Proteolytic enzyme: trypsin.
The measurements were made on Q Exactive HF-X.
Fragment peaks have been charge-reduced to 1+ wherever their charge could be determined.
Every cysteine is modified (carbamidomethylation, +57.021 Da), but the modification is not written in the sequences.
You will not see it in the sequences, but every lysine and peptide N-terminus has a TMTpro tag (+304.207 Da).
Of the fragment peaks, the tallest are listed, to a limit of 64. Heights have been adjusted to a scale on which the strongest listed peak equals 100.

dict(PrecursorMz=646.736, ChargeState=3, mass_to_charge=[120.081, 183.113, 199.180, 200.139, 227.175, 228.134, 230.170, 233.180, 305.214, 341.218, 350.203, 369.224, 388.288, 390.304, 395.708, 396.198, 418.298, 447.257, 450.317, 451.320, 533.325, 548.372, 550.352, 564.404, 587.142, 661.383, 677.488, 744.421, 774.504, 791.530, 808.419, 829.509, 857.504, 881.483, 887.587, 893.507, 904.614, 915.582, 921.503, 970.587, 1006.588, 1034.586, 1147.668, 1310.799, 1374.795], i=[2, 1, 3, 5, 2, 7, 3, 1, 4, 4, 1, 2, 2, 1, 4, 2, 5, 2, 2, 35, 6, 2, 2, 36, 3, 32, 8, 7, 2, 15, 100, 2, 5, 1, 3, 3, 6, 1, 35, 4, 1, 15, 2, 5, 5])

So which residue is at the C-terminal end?
Lysine [K].

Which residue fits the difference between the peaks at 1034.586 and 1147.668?
The observed gap, 113.082, agrees with the residue mass of leucine or isoleucine (L/I), 113.084.

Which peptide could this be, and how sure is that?
IDQM(+15.99)LLINLLK (confident, 99%)

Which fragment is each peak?
b4: 808.419
y2: 564.404
b5: 921.503
y1: 451.320
b3: 661.383
y4: 791.530
b6: 1034.586
y3: 677.488
b4-CH4SO: 744.421
int IN: 228.134
y5: 904.614
b2: 533.325
b1: 418.298
b5-CH4SO: 857.504
int IN-CO: 200.139
b9-CH4SO: 1310.799
b9: 1374.795
int LIN: 341.218
b6-CH4SO: 970.587
intact tag: 305.214
int LL-CO: 199.180
a5: 893.507
y5-NH3: 887.587
b7: 1147.668
y4-NH3: 774.504
int LL: 227.175
a6: 1006.588
a1: 390.304

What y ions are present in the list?
y1, y2, y3, y4 and y5.

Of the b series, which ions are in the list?
b1, b2, b3, b4, b5, b6, b7 and b9.